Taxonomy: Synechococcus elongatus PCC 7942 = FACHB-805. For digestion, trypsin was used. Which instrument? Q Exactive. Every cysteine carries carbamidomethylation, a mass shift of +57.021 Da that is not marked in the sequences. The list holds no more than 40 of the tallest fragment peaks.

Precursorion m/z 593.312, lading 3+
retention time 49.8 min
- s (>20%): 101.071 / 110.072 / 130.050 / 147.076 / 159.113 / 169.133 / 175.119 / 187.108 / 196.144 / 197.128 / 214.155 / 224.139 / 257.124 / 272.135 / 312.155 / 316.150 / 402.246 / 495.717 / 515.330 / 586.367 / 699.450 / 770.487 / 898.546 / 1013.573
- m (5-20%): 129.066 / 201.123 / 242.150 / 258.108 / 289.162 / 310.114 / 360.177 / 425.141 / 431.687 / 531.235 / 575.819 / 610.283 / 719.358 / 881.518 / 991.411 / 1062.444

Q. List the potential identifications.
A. QLVDDGHDQALAILNR - very high

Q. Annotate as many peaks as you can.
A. y1 175.119, y2 289.162, y3 402.246, y4 515.330, y5 586.367, y6 699.450, y7 770.487, y8 898.546, y9 1013.573, y10^2 575.819, y13^2 719.358, b2 242.150, y2-NH3 272.135, y8-NH3 881.518, b2-H2O 224.139, b6-H2O 610.283, b8-H2O^2 431.687, b9-NH3 991.411, b9-H2O^2 495.717, b10-NH3 1062.444, b10-H2O^2 531.235, a1 101.071, a2 214.155, int(DGH) 310.114, int(DDGH) 425.141, Imm-H 110.072